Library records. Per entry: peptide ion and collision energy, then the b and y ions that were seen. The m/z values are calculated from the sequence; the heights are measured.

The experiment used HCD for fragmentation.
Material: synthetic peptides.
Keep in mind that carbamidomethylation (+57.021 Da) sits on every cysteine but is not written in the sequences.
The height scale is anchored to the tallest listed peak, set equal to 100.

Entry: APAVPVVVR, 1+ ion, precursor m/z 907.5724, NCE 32
```text
[169.097,10] = b2
[175.119,100] = y1
[240.134,24] = b3
[339.203,21] = b4
[535.324,15] = b6
[569.377,18] = y5
[634.392,8] = b7
```

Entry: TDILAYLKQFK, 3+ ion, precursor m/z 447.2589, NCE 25
```text
[147.113,4] = y1
[217.082,37] = b2
[275.671,1] = y4^2
[294.181,3] = y2
[330.166,4] = b3
[332.213,1] = y5^2
[413.745,11] = y6^2
[422.240,4] = y3
[443.250,1] = b4
[449.263,38] = y7^2
[505.805,77] = y8^2
[514.287,1] = b5
[550.335,10] = y4
[562.347,100] = y9^2
[597.332,1] = b10^2
[619.861,65] = y10^2
[663.419,9] = y5
[677.350,1] = b6
[826.482,13] = y6
[897.519,21] = y7
[1010.603,5] = y8
```

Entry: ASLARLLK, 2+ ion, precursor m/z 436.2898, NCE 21
```text
[147.113,70] = y1
[159.076,28] = b2
[260.197,12] = y2
[272.160,6] = b3
[300.713,2] = y5^2
[306.695,8] = b6^2
[343.198,3] = b4
[357.255,67] = y6^2
[363.237,5] = b7^2
[373.281,5] = y3
[400.771,80] = y7^2
[499.299,9] = b5
[529.382,11] = y4
[600.419,52] = y5
[612.383,23] = b6
[713.503,43] = y6
[725.467,100] = b7
[800.535,11] = y7
```

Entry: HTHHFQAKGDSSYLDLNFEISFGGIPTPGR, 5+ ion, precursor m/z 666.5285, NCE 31
```text
[165.100,3] = y3^2
[175.119,15] = y1
[232.140,3] = y2
[239.114,6] = b2
[264.150,18] = y5^2
[329.193,23] = y3
[376.173,1] = b3
[430.241,4] = y4
[513.232,3] = b4
[527.294,100] = y5
[575.597,18] = b15^3
[613.292,6] = b16^3
[651.306,10] = b17^3
[689.362,3] = y13^2
[697.399,8] = y7
[700.329,10] = b18^3
[748.837,7] = b13^2
[754.421,20] = y8
[788.359,5] = b6
[859.396,3] = b7
[862.892,24] = b15^2
[901.489,7] = y9
[919.434,11] = b16^2
[976.456,12] = b17^2
[987.491,3] = b8
[988.521,9] = y10
[1049.990,8] = b18^2
[1064.523,4] = y29^3
[1101.605,2] = y11
[1114.511,10] = b19^2
[1171.569,5] = y22^2
```